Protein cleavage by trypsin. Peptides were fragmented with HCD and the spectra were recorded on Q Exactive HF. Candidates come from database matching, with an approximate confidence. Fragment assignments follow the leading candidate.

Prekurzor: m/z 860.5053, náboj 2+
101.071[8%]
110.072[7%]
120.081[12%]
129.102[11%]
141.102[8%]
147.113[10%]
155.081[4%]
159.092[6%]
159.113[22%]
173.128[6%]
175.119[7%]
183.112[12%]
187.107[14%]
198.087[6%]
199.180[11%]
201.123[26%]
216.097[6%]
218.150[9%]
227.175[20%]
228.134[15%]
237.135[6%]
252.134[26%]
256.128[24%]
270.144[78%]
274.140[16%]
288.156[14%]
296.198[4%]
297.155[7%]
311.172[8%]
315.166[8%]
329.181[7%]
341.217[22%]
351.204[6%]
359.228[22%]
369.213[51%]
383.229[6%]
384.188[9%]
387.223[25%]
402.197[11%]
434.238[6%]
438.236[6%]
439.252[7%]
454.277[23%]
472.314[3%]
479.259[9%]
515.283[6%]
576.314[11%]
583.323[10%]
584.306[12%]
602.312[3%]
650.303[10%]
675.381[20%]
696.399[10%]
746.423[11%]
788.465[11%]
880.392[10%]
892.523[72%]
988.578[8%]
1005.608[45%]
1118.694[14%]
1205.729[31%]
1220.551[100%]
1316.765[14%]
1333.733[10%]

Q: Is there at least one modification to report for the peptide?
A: Nope.

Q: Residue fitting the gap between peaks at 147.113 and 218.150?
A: The step is 71.037; alanine (A) has residue mass 71.037 and matches it.

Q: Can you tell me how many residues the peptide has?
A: Peptide length = 16 residues.

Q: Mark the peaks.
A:
147.11  y1+ +K
218.15  y2+ +A
454.28  y4+ +HV
583.32  y5+ +E
696.40  y6+ +L
892.52  y8+ +PV
1005.61  y9+ +L
1118.69  y10+ +I
1205.73  y11+ +S
201.12  b2+ +IS
288.16  b3+ +S
387.22  b4+ +V
515.28  b5+ +Q
602.31  b6+ +S
129.10  y1-H2O+
988.58  y9-NH3+
1316.77  y12-NH3+
183.11  b2-H2O+
270.14  b3-H2O+
369.21  b4-H2O+
584.31  b6-H2O+
173.13  a2+
359.23  a4+
159.11  SV-CO internal
187.11  SV internal
198.09  QS-H2O internal
199.18  IL-CO internal
216.10  QS internal
227.18  IL internal
228.13  VQ internal
237.14  HV internal
256.13  SSV-H2O internal
274.14  SSV internal
297.16  SVQ-H2O internal
311.17  QSI-H2O internal
315.17  SVQ internal
329.18  QSI internal
402.20  SSVQ internal
439.25  PVLE internal
479.26  VLEH internal
576.31  PVLEH internal
675.38  PVLEHV internal
101.07  imm(Q)
110.07  imm(H)

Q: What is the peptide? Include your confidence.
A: ISSVQSILPVLEHVAK - near certain

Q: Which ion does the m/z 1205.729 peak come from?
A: m/z: 1205.729 | Ion: y11+ | Description: the last 11 residues (SILPVLEHVAK), charge 1+

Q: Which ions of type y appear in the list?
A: y1, y2, y4, y5, y6, y8, y9, y10 and y11.

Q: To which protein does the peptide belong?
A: 60 kDa chaperonin (PCOR1329_LOCUS44708, A0ABN9U663, Prorocentrum cordatum), residues 117 to 132 (not unique: other genes encoding it, 1).